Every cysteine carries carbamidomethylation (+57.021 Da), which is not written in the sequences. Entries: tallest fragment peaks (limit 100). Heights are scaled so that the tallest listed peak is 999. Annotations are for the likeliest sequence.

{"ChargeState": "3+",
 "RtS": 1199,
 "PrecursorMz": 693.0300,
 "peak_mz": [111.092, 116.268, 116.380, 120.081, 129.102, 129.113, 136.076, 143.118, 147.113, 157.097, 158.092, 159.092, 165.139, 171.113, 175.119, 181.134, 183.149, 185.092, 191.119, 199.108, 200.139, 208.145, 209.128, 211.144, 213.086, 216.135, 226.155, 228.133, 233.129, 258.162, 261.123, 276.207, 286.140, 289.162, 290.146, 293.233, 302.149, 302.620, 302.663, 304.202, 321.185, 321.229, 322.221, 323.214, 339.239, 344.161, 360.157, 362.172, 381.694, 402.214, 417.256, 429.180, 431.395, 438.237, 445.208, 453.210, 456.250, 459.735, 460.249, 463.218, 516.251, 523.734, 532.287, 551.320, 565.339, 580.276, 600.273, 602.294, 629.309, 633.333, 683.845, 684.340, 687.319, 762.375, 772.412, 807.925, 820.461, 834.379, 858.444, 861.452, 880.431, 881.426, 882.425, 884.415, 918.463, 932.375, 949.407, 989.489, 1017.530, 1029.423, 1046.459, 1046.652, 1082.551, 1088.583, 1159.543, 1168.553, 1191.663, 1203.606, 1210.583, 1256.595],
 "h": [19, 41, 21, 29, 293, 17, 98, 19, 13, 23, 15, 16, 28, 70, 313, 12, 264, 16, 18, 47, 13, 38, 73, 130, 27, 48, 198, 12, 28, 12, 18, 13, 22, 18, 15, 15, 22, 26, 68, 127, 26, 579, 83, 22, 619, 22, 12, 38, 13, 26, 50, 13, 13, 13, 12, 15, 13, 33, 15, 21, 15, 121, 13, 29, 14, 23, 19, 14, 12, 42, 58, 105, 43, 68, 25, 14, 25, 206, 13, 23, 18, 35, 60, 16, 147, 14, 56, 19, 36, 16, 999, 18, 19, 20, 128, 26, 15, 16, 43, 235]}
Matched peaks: y1+ 175.12 | y3+ 289.16 | y4+ 417.26 | y4++ 209.13 | y5+ 532.29 | y6+ 633.33 | y7+ 762.38 | y7++ 381.69 | y8+ 861.45 | y9+ 918.46 | y9++ 459.74 | y10+ 1017.53 | y11+ 1088.58 | y12+ 1203.61 | y12++ 602.29 | y16++ 772.41 | y17++ 807.93 | y18++ 858.44 | b2+ 199.11 | b3+ 362.17 | b4+ 463.22 | b10+ 989.49 | y1-NH3+ 158.09 | b3-H2O+ 344.16 | b4-H2O+ 445.21 | b5-H2O+ 516.25 | a2+ 171.11 | immonium R 129.11 | immonium Y 136.08
Best candidate: TPYTAGLGLDAVGVETDKGGR, 90%
Calculated monoisotopic mass: 2076.0487 Da | Explained intensity: 19% | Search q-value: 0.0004
Apparently also in the isolation window: KPIPDFSFYDR, charge 2, m/z 692.85; its peaks: b2+ 226.16 | y2+ 290.15 | b3+ 339.24 | y3+ 453.21 | b5+ 551.32 | y4+ 600.27 | y6+ 834.38 | y7+ 949.41 | y8+ 1046.46 | y9+ 1159.54 | b10+ 1210.58 | y10+ 1256.60

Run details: Taxonomy: Brachypodium distachyon. Peptides were produced with trypsin as the protease. Instrument: Q Exactive HF (fragmentation by HCD).